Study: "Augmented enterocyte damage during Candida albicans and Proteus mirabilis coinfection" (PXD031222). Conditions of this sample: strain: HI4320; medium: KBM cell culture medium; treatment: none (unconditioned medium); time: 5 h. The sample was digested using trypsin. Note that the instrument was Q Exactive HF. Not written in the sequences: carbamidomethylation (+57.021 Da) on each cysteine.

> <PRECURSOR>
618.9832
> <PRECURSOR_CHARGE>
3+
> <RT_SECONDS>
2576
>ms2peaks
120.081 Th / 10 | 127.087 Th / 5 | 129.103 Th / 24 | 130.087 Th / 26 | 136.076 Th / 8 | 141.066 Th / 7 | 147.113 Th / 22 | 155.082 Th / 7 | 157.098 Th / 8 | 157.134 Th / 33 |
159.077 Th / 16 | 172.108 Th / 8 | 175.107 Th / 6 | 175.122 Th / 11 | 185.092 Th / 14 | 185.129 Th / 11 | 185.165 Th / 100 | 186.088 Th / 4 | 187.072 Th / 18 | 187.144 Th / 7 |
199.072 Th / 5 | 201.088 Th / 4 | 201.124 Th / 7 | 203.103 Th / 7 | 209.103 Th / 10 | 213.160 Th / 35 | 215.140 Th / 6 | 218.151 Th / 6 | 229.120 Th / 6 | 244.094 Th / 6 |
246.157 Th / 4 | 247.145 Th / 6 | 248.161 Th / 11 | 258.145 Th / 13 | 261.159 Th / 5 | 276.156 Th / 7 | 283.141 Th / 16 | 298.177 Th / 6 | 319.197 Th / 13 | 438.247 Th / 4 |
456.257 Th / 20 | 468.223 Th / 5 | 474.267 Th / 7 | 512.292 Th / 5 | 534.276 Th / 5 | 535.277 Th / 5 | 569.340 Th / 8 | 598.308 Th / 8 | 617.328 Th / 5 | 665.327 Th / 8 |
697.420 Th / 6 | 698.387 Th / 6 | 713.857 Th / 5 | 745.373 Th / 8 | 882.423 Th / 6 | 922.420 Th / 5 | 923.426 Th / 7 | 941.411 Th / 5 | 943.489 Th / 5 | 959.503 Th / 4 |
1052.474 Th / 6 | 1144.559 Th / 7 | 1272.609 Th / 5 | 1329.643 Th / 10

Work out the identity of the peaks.
120.081 (imm F), 127.087 (int. PG-CO), 129.103 (y1-H2O), 130.087 (y1-NH3), 147.113 (y1), 155.082 (int. PG), 157.098 (int. SP-CO), 185.092 (int. SP), 185.165 (a2), 186.088 (int. GQ), 201.124 (int. VE-CO), 209.103 (int. HA), 213.160 (b2), 229.120 (int. VE), 248.161 (y2), 283.141 (int. PGQ), 319.197 (y3), 438.247 (y4-H2O), 456.257 (y4), 468.223 (int. PGQGQ), 535.277 (y9-H2O^2), 569.340 (y5), 665.327 (y12^2), 698.387 (y6), 713.857 (y13^2), 959.503 (y8), 1144.559 (y10), 1329.643 (y12)

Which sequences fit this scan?
IVESPGQGQNFEIHATK
Confidence in the match: confident
Not ruled out: none

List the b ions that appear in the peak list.
b2.